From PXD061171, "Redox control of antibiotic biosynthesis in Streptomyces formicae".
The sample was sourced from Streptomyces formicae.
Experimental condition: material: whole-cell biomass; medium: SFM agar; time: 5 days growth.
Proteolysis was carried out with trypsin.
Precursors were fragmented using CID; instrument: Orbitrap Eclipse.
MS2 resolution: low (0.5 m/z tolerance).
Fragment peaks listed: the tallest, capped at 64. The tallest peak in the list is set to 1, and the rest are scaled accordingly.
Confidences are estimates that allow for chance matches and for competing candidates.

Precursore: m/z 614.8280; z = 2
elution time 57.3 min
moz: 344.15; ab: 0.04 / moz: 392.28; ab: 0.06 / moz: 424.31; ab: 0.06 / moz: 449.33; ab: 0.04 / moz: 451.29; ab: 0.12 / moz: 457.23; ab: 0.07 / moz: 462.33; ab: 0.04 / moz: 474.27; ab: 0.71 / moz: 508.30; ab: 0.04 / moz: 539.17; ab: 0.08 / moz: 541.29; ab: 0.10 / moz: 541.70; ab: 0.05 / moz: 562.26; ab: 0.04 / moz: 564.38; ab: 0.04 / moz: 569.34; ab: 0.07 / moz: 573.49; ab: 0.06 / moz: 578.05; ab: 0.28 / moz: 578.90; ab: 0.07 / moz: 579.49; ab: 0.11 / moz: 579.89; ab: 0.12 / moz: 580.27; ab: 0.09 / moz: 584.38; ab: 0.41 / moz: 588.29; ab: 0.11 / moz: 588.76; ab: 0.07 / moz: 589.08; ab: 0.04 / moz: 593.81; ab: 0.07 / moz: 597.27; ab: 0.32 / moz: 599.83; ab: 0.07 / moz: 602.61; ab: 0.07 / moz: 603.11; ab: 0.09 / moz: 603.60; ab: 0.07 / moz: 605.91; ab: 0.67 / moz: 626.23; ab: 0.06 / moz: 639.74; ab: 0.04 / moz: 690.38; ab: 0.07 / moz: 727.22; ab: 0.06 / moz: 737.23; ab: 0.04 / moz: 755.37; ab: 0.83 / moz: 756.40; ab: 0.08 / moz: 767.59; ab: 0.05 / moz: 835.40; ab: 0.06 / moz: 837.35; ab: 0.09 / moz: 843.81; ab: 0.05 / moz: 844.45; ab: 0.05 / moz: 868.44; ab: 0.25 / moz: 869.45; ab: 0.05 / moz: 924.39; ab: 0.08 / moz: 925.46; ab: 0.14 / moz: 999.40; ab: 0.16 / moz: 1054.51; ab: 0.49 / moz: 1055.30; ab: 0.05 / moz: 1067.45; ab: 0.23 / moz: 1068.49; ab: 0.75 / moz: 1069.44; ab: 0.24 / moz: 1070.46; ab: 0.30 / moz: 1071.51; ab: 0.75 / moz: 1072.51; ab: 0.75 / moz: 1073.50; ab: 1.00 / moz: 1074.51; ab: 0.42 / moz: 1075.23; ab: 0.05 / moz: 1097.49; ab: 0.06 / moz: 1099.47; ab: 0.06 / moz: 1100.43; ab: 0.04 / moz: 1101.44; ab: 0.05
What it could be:
1. (+304.21)-SFSELGER 99%
Mods: a TMTpro tag on the N-terminus | Calculated monoisotopic mass: 1227.6420 Da | Error: -0.5 ppm | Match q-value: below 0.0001 | Protein match: 3-methylmercaptopropionyl-CoA ligase (DmdB) (KY5_3951c, A0A291QB85) | Position in protein: 41-48 | Protein's organism: Streptomyces formicae | Order taken from the database: none
Labelled peaks: 344.15: y3-NH3, 392.28: b1, 457.23: y4-NH3, 474.27: y4, 603.11: y5, 605.91: precursor-H2O^2, 626.23: b3, 690.38: y6, 755.37: b4, 756.40: b4 13C, 837.35: y7, 868.44: b5, 869.45: b5 13C, 925.46: b6, 1054.51: b7